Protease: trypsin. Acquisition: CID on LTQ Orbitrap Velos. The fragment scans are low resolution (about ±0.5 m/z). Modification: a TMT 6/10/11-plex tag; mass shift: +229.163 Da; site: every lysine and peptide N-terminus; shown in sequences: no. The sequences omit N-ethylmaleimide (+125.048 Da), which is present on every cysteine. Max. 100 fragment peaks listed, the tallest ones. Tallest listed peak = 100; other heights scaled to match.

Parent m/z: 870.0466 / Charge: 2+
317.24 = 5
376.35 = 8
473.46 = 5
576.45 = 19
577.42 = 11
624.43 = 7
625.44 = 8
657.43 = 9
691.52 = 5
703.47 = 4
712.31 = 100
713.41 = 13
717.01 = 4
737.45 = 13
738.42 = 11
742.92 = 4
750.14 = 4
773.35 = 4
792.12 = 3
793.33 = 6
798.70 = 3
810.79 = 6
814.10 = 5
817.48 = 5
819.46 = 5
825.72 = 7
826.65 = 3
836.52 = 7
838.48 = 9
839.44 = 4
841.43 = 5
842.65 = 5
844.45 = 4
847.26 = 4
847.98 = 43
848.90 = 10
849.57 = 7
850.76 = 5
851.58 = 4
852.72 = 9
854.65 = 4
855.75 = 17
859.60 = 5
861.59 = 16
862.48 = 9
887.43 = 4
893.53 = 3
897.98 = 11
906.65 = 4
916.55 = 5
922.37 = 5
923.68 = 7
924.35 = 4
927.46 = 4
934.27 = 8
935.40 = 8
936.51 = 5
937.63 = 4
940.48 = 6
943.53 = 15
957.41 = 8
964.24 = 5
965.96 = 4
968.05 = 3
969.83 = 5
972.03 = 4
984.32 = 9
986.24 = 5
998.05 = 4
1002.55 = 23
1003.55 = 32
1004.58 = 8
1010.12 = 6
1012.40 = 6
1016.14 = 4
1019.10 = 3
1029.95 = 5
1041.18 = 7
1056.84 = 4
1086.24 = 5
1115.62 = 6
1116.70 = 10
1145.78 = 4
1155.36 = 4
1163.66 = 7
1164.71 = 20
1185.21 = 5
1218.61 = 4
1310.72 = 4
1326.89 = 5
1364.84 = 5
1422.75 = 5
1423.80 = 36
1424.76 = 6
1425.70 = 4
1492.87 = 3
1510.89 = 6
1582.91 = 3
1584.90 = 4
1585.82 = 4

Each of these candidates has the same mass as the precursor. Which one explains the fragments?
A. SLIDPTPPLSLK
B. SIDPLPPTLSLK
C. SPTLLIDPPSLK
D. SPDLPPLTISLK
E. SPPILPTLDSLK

Choice E (SPPILPTLDSLK).

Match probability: 90%
Matched peaks: 712.31 (y11²⁺), 1002.55 (y7), 576.45 (y3), 737.45 (b5), 935.40 (b7), 376.35 (y1), 624.43 (b4), 1163.66 (b9), 1115.62 (y8), 1422.75 (y11), 691.52 (y4), 317.24 (b1), 936.51 (b7+i), 887.43 (y6-H2O), 1145.78 (b9-H2O)